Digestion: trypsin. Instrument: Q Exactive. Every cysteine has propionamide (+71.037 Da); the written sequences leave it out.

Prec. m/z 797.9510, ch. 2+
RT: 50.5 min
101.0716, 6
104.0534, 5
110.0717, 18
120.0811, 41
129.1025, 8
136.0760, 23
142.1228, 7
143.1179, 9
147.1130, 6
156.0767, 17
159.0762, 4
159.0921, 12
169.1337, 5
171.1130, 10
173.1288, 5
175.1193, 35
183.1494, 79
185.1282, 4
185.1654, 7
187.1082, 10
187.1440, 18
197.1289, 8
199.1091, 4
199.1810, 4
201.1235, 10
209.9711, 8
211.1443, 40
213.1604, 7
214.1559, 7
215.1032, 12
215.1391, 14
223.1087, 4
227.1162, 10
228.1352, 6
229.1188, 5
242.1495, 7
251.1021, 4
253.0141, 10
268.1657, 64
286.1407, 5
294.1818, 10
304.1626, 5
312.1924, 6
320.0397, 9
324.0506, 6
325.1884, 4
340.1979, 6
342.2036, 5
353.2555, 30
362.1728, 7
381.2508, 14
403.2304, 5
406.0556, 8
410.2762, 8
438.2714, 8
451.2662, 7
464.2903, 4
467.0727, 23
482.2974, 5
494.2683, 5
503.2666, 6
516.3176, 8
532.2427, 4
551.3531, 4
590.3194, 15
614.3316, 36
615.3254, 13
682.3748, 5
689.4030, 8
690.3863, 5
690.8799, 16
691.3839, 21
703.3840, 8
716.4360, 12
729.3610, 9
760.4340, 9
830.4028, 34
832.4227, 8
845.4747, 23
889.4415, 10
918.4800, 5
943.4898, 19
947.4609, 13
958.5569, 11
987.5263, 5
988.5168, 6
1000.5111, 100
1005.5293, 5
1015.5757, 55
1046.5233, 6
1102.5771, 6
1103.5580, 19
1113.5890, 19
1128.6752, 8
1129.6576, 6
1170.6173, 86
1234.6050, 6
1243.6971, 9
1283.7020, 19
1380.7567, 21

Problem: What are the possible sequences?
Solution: LTPLGIGITDYYIR
P(correct): 99%
Next best: none close

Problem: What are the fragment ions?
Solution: 136.0760 (imm Y), 175.1193 (y1), 187.1440 (a2), 197.1289 (b2-H2O), 215.1391 (b2), 228.1352 (int GIG), 268.1657 (int PLG), 294.1818 (b3-H2O), 312.1924 (b3), 381.2508 (int PLGI), 438.2714 (int PLGIG), 451.2662 (y3), 464.2903 (b5-H2O), 482.2974 (b5), 551.3531 (int PLGIGI), 614.3316 (y4), 690.8799 (y12²⁺), 691.3839 (y12²⁺+i), 729.3610 (y5), 830.4028 (y6), 943.4898 (y7), 1000.5111 (y8), 1113.5890 (y9), 1170.6173 (y10), 1283.7020 (y11), 1380.7567 (y12)